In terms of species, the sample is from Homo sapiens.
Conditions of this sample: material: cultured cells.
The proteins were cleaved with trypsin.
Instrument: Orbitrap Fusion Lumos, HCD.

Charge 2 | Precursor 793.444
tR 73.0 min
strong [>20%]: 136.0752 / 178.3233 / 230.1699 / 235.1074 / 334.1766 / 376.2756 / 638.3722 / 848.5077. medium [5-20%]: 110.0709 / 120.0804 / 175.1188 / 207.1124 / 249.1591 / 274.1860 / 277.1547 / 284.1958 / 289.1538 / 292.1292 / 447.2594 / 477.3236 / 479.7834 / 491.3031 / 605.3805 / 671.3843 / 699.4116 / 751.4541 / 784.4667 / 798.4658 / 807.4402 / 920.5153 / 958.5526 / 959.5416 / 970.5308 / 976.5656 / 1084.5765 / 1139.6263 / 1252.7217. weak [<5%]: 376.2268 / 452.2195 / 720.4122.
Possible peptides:
1. YAVLYQPLFDK(tmt) - 99%
Calculated monoisotopic mass: 1584.8755 Da
Backbone bonds with an ion: 9 of 10
Organism: Homo sapiens
Residues the ladder does not order: Y1-A2
Fragment ions: 120.08 [imm F], 136.08 [imm Y], 207.11 [a2+], 230.17 [tag ion], 235.11 [b2+], 249.16 [internal LY-CO], 277.15 [internal LY], 284.20 [internal AVL], 292.13 [internal YQ], 334.18 [b3+], 376.28 [y1+], 447.26 [b4+], 479.78 [y6-H2O++], 491.30 [y2+], 638.37 [y3+], 751.45 [y4+], 848.51 [y5+], 958.55 [y6-H2O+], 959.54 [y6-NH3+], 976.57 [y6+], 1139.63 [y7+], 1252.72 [y8+]